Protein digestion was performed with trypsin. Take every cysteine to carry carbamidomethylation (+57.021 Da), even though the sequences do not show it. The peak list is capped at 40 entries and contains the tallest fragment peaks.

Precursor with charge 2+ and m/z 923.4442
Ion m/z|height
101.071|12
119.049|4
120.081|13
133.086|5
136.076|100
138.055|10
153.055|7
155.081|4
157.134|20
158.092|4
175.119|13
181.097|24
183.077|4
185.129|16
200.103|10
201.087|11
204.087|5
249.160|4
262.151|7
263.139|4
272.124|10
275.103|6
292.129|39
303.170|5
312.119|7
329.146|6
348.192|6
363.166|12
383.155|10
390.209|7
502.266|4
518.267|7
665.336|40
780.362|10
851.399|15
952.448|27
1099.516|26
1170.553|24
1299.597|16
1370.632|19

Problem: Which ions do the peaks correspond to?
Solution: 175.119 (y1 +R) | 262.151 (y2 +S) | 390.209 (y3 +Q) | 518.267 (y4 +Q) | 665.336 (y5 +F) | 780.362 (y6 +D) | 851.399 (y7 +A) | 952.448 (y8 +T) | 1099.516 (y9 +F) | 1170.553 (y10 +A) | 1299.597 (y11 +E) | 1370.632 (y12 +A) | 185.129 (b2 +AL) | 348.192 (b3 +Y) | 158.092 (y1-NH3) | 157.134 (a2) | 183.077 (internal AE-H2O) | 200.103 (internal QA) | 201.087 (internal AE) | 272.124 (internal AEA) | 292.129 (internal YQ) | 329.146 (internal QAE) | 363.166 (internal YQA) | 101.071 (immonium Q) | 120.081 (immonium F) | 136.076 (immonium Y)

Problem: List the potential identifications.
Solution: ALYQAEAFTADFQQSR
ID confidence: 99%